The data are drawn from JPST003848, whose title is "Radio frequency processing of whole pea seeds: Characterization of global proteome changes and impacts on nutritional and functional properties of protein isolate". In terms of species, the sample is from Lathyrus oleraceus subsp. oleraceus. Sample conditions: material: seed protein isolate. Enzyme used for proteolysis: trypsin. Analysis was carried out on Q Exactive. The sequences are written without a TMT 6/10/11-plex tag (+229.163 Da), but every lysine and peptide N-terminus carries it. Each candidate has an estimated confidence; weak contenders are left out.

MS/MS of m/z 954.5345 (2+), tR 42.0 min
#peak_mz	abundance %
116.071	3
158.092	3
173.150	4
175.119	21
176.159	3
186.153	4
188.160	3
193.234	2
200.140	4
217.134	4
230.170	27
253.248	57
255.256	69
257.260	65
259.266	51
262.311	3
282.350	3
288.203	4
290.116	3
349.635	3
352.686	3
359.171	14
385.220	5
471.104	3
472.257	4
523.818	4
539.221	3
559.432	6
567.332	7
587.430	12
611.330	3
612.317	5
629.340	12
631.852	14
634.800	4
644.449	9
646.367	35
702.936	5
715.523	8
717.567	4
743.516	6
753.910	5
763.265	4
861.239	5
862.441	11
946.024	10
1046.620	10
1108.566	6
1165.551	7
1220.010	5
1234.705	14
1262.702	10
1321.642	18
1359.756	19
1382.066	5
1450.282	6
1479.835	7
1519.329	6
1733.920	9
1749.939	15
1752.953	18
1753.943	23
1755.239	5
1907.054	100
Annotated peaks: y1 +R (175.119); y2 +L (288.203); y5 +PFN (646.367); y7 +SE (862.441); y10 +SSE (1165.551); y12 +GV (1321.642); b1 +K (587.430); b2 +G (644.449); b3 +V (743.516); b6 +SSE (1046.620); b6^2+ (523.818); b7^2+ +S (567.332); b8 +E (1262.702); b8^2+ (631.852); b9 +P (1359.756); b10^2+ +F (753.910); y1-17 (158.092); y3-17 (385.220); y5-17 (629.340); a1 (559.432); a3 (715.523); a8 (1234.705); precursor-17^2+ (946.024); internal-PFN (359.171); internal-PFNL (472.257); tag ion (230.170)
Assignment: KGVSSESEPFNLR 0.99
PTMs: only the fixed ones | Formula: C78[13C]8H140N20[15N]2O26 | Calculated monoisotopic mass: 1907.0518 Da | Intensity explained: 36% | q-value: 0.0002